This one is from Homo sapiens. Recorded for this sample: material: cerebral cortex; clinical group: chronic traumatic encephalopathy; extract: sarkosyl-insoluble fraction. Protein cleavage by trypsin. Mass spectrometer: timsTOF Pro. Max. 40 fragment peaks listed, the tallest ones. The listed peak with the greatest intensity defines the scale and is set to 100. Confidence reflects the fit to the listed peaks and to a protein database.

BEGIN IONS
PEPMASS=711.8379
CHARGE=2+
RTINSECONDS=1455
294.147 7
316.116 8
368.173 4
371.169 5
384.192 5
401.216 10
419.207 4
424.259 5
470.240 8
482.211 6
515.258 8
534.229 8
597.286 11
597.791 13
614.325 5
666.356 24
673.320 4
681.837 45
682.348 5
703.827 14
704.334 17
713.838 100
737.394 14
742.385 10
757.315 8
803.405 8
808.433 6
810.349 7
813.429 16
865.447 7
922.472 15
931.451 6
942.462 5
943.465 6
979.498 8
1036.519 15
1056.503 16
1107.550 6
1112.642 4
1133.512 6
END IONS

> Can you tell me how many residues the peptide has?
16 residues in total.

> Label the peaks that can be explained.
316.116 (b3), 371.169 (y3), 424.259 (internal PVVQ), 470.240 (y4), 666.356 (y6), 737.394 (y7), 757.315 (b10), 808.433 (y8), 865.447 (y9), 922.472 (y10), 979.498 (y11), 1036.519 (y12), 1107.550 (y13)

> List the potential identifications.
DAEAGGGGAAPVVQSH, probability 0.99

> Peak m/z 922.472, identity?
What appears at m/z 922.472 is y10, namely the last 10 residues (GGAAPVVQSH), charge 1+.

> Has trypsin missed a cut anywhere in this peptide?
The peptide contains none.